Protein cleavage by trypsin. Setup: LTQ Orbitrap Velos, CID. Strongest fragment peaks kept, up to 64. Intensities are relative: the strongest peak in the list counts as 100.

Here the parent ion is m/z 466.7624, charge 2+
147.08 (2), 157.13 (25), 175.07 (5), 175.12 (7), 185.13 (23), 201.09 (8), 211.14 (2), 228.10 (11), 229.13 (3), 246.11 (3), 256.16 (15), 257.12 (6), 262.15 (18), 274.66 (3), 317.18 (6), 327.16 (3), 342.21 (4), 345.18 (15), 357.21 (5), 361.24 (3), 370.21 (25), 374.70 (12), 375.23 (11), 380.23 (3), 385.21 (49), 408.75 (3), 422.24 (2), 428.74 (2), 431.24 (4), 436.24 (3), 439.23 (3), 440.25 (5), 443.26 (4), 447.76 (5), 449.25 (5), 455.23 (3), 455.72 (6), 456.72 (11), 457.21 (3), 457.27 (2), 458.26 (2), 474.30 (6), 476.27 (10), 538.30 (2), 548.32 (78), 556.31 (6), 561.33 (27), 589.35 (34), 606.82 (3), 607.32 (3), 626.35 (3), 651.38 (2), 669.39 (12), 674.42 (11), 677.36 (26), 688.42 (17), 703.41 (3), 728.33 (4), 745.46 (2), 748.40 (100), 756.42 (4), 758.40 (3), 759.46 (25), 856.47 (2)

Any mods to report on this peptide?
No, there is none to report.

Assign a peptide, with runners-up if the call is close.
1. ALAEPYIR (strong)

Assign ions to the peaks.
{"157.13": "a2", "175.12": "y1", "185.13": "b2", "201.09": "internal-AE", "256.16": "b3", "274.66": "y4 2+", "357.21": "a4", "374.70": "y6 2+", "385.21": "b4", "422.24": "y7-H2O 2+", "431.24": "y7 2+", "548.32": "y4", "677.36": "y5", "748.40": "y6", "758.40": "b7"}

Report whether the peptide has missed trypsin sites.
There are none.

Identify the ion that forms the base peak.
m/z 748.40 is identified as y6, representing the last 6 residues (AEPYIR), charge 1+.